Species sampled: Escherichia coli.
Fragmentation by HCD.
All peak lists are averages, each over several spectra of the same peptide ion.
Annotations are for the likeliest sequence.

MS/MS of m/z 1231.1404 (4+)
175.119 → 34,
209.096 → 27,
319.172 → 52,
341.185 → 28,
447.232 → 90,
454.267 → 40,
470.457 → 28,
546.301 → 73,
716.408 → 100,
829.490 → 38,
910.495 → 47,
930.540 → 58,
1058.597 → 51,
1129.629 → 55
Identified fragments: y1 +R = 175.119, y3 +GS = 319.172, y4 +Q = 447.232, y5 +V = 546.301, y7 +GL = 716.408, y8 +L = 829.490, y9 +T = 930.540, y10 +Q = 1058.597, y11 +A = 1129.629, b10 = 910.495, internal PGSV = 341.185, internal PGSVI = 454.267
Putative peptide: AQPGSVISVAPLLIAC(+57.02)GDGALEIVTGQAGDGITM(+15.99)QGSQLAQTLGLVQGSR (0.60)